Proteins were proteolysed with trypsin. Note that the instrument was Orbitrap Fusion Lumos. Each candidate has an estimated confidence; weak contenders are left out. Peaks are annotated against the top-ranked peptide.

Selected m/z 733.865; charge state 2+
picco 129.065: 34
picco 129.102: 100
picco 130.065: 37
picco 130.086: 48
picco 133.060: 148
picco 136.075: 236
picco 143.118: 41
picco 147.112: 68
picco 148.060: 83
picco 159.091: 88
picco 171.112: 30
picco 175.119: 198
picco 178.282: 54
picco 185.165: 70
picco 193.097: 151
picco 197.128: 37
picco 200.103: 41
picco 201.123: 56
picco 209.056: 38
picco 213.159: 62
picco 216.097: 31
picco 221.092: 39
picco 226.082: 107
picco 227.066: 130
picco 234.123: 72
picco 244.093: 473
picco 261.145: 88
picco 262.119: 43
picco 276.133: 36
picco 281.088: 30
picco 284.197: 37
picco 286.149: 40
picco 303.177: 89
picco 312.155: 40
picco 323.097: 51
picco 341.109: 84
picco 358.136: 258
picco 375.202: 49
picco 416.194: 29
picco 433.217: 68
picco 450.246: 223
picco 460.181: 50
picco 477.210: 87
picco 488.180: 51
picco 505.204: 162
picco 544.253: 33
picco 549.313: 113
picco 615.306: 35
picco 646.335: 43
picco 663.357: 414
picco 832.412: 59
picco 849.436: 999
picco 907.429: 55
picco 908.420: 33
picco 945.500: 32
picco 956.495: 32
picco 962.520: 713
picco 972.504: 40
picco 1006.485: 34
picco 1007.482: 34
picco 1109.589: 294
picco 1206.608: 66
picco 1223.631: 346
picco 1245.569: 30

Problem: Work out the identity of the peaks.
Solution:
175.119  y1 +R
303.177  y2 +Q
450.246  y3 +F
549.313  y4 +V
663.357  y5 +N
849.436  y6 +W
962.520  y7 +L
1109.589  y8 +F
1223.631  y9 +N
244.093  b2 +DQ
358.136  b3 +N
505.204  b4 +F
286.149  y2-NH3
433.217  y3-NH3
646.335  y5-NH3
832.412  y6-NH3
945.500  y7-NH3
1206.608  y9-NH3
226.082  b2-H2O
227.066  b2-NH3
341.109  b3-NH3
488.180  b4-NH3
216.097  a2
477.210  a4
234.123  NF-CO internal
262.119  NF internal
276.133  FQ internal
375.202  NFL internal
159.091  Imm-W

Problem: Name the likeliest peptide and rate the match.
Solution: DQNFLWNVFQR
Confidence: 99%

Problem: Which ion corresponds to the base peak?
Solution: The signal at m/z 849.436 is annotated y6: the last 6 residues (WNVFQR), charge 1+.

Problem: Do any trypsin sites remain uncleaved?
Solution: None present.